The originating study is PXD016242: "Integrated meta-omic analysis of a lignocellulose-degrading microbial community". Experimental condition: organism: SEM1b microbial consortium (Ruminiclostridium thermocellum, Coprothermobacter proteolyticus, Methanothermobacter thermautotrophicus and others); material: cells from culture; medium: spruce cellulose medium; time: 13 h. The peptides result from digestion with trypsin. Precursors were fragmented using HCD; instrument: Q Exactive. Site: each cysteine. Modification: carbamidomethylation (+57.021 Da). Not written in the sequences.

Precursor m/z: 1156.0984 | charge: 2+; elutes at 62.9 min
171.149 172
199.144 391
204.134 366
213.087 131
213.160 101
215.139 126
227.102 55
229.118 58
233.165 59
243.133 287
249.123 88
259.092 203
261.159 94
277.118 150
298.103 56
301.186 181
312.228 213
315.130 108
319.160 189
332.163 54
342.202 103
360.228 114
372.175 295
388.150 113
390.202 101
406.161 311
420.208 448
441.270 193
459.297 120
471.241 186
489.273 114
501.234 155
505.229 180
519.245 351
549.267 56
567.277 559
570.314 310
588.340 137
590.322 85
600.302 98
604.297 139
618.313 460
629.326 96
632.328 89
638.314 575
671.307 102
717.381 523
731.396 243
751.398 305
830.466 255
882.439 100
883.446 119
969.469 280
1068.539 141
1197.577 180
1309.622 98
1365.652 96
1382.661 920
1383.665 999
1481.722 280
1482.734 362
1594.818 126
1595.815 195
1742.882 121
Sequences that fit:
1) VVIEEFLVGQEVSMLAFTDGK (0.99)
Modified residues: none; Monoisotopic mass: 2310.1817 Da; Error: +0.2 ppm; Share of listed intensity explained: 80%; Backbone bonds with an ion: 17 of 20; Taxon: Acetivibrio thermocellus; Neutral mass: 2310.182 Da
Labelled peaks:
204.134,y2
319.160,y3
420.208,y4
567.277,y5
638.314,y6
751.398,y7
882.439,y8
969.469,y9
1068.539,y10
1197.577,y11
1382.661,y13
1481.722,y14
1594.818,y15
199.144,b2
312.228,b3
441.270,b4
570.314,b5
717.381,b6
830.466,b7
549.267,y5-H2O
171.149,a2
213.160,VI internal
215.139,IE-CO internal
229.118,EV internal
233.165,FL-CO internal
243.133,IE internal
249.123,FT internal
259.092,EE internal
261.159,FL internal
277.118,EF internal
315.130,GQE internal
332.163,SML internal
342.202,VIE internal
360.228,FLV internal
372.175,IEE internal
388.150,EEF-H2O internal
390.202,EFL internal
406.161,EEF internal
471.241,VIEE internal
489.273,EFLV internal
519.245,IEEF internal
1383.665,y13 iso1
1482.734,y14 iso1
1595.815,y15 iso1